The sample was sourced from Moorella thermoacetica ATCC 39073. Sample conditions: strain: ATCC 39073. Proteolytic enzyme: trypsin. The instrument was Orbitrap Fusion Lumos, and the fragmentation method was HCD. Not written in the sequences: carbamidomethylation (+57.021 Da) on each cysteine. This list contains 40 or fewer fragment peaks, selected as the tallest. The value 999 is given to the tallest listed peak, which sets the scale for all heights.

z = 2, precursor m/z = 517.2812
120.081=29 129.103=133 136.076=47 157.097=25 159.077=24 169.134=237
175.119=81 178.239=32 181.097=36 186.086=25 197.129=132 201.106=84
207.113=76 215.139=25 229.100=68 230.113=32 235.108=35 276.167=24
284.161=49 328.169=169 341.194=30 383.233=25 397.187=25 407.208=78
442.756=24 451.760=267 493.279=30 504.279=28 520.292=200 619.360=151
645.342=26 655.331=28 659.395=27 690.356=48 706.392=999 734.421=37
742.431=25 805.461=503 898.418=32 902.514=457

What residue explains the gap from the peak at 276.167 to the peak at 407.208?
The spacing of 131.041 matches methionine (M), whose residue mass is 131.040.

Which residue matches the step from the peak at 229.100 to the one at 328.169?
The gap comes to 99.069. The residue that fits is valine (V), residue mass 99.068.

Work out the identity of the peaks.
y1 175.12, y2 276.17, y3 407.21, y4 520.29, y5 619.36, y6 706.39, y7 805.46, y8 902.51, y8 2+ 451.76, b2 229.10, b3 328.17, y8-H2O 2+ 442.76, b4-H2O 397.19, a2 201.11, int(PV-CO) 169.13, int(PV) 197.13, int(PVS) 284.16

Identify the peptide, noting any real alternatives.
1. MPVSVIMTR	0.99

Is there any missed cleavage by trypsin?
None present.

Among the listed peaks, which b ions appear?
b2 and b3.

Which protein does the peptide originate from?
Putative signal-transduction protein with CBS domains (Moth_0605, Q2RKV4), residues 139 to 147 (not unique: other genes encoding it, 1).

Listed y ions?
y1, y2, y3, y4, y5, y6, y7 and y8.